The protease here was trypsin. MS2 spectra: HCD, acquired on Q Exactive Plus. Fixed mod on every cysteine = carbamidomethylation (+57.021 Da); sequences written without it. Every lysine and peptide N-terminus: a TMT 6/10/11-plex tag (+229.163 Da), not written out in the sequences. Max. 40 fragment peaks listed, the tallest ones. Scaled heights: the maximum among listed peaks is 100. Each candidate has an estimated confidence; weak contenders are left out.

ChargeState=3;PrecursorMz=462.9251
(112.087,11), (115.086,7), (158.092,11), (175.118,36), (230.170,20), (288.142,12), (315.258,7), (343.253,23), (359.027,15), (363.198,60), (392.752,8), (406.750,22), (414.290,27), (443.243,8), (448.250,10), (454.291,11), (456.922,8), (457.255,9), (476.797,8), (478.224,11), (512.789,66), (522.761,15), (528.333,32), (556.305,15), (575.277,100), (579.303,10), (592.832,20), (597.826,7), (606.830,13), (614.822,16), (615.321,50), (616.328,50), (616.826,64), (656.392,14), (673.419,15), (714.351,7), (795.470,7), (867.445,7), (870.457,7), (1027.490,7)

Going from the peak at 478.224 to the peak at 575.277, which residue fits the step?
The step is 97.053; proline (P) has residue mass 97.053 and matches it.

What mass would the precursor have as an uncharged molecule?
Result 1385.753 Da; calc: (m/z − 1.00728) × 3.

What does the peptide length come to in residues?
Its length is 10 residues.

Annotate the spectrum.
175.118: y1; 363.198: y3; 478.224: y4; 575.277: y5; 288.142: y5^2; 522.761: y9^2; 343.253: b1; 414.290: b2; 528.333: b3; 656.392: b4; 406.750: b5^2; 512.789: b7^2; 556.305: b8^2; 606.830: b9^2; 158.092: y1-17; 714.351: y6-17; 1027.490: y9-17; 795.470: b5-17; 597.826: b9-18^2; 315.258: a1; 456.922: prec-18^3; 457.255: prec-17^3; 112.087: immonium R-17; 230.170: tag ion

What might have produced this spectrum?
{"LANQRPN[Deamidated]STR": "secure, 99%"}

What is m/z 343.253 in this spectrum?
The peak at m/z 343.253 is b1: the first residue (L), charge 1+.